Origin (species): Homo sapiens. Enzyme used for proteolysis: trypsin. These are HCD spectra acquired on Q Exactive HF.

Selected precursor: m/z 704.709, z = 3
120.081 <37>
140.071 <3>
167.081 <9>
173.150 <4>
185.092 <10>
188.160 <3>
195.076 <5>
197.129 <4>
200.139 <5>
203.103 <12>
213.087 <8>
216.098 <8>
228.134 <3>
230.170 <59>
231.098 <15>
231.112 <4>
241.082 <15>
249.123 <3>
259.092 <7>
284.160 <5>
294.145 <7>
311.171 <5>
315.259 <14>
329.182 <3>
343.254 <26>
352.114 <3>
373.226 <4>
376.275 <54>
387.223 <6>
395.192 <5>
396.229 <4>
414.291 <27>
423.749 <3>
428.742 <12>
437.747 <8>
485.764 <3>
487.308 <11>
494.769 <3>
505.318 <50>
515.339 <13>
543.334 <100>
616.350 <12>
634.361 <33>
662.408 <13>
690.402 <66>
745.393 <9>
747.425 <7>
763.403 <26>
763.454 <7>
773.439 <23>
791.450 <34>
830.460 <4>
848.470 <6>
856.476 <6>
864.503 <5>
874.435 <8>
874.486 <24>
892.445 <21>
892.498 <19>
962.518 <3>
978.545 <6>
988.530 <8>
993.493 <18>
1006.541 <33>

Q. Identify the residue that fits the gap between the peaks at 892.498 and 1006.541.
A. The difference is 114.043, which corresponds to asparagine (N), residue mass 114.043.

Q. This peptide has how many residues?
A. Length: 14 residues.

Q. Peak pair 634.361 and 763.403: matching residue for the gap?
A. Peak-to-peak difference 129.042; matches glutamate (E), residue mass 129.043.

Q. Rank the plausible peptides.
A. {"(+229.16)-IAEFTTNLTEEEEK(+229.16)": "99%"}

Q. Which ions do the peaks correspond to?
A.
ion	m/z
imm(F)	120.081
int(TT-H2O)	185.092
int(NL-CO)	200.139
int(TT)	203.103
int(TE-H2O)	213.087
int(TN)	216.098
int(NL)	228.134
intact tag	230.170
int(TE)	231.098
int(FT-H2O)	231.112
int(EE-H2O)	241.082
int(FT)	249.123
int(EE)	259.092
int(TNL-H2O)	311.171
a1	315.259
int(TNL)	329.182
b1	343.254
y1	376.275
b2	414.291
y2-H2O	487.308
y2	505.318
a3	515.339
b3	543.334
y3-H2O	616.350
y3	634.361
a4	662.408
b4	690.402
y4-H2O	745.393
y4	763.403
a5	763.454
b5-H2O	773.439
b5	791.450
a6	864.503
y5-H2O	874.435
b6-H2O	874.486
y5	892.445
b6	892.498
a7	978.545
b7-H2O	988.530
y6	993.493
b7	1006.541

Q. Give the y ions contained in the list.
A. y1, y2, y3, y4, y5 and y6.

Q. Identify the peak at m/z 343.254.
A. m/z 343.254, ion b1, the first residue (I), charge 1+.

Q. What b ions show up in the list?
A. b1, b2, b3, b4, b5, b6 and b7.

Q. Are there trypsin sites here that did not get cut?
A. None present.